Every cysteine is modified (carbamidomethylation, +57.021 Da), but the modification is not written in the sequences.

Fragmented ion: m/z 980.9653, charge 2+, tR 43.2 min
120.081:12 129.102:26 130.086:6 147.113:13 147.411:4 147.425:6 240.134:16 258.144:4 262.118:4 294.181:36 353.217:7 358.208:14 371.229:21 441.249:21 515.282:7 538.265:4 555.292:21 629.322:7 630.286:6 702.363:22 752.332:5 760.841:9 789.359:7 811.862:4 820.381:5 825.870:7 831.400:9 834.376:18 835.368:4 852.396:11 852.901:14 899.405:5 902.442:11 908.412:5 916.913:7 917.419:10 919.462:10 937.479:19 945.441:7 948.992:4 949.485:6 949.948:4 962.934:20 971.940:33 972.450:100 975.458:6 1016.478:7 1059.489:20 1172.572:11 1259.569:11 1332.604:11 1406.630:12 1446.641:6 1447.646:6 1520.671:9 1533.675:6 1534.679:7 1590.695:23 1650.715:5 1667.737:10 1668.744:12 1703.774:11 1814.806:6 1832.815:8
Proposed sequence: KEIGSNCLNNEFNFFK
Probability correct: 0.99
Modifications: only the fixed ones
Formula: C87H129N23O27S
Calculated mass: 1959.9149 Da
Error: +0.6 ppm
Share of listed intensity explained: 82%
Bond coverage: 15 of 15
Precursor neutral mass: 1959.916 Da
Order not fixed by the main ion series: none
Assigned peaks: imm. F at 120.081 | y1-H2O+ at 129.102 | y1-NH3+ at 130.086 | y1+ at 147.113 | b2-H2O+ at 240.134 | b2+ at 258.144 | int(FN) at 262.118 | y2+ at 294.181 | b3-H2O+ at 353.217 | b3+ at 371.229 | y3+ at 441.249 | b5+ at 515.282 | y4-NH3+ at 538.265 | y4+ at 555.292 | b6+ at 629.322 | b11++ at 630.286 | y5+ at 702.363 | b13-NH3++ at 752.332 | b13++ at 760.841 | b7+ at 789.359 | b14-NH3++ at 825.870 | y6+ at 831.400 | b14++ at 834.376 | y14++ at 852.396 | y14++ 13C at 852.901 | b15-NH3++ at 899.405 | b8+ at 902.442 | y15-NH3++ at 908.412 | y15++ at 916.913 | y15++ 13C at 917.419 | y7+ at 945.441 | precursor-NH3++ at 972.450 | b9+ at 1016.478 | y8+ at 1059.489 | y9+ at 1172.572 | b11+ at 1259.569 | y10+ at 1332.604 | b12+ at 1406.630 | y11+ at 1446.641 | y11+ 13C at 1447.646 | b13+ at 1520.671 | y12+ at 1533.675 | y12+ 13C at 1534.679 | y13+ at 1590.695 | b14-NH3+ at 1650.715 | b14+ at 1667.737 | b14+ 13C at 1668.744 | y14+ at 1703.774 | b15+ at 1814.806 | y15+ at 1832.815

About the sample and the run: Sample conditions: run type: standard. Fragmentation = HCD. No biological sample was used; the peptides were synthesised.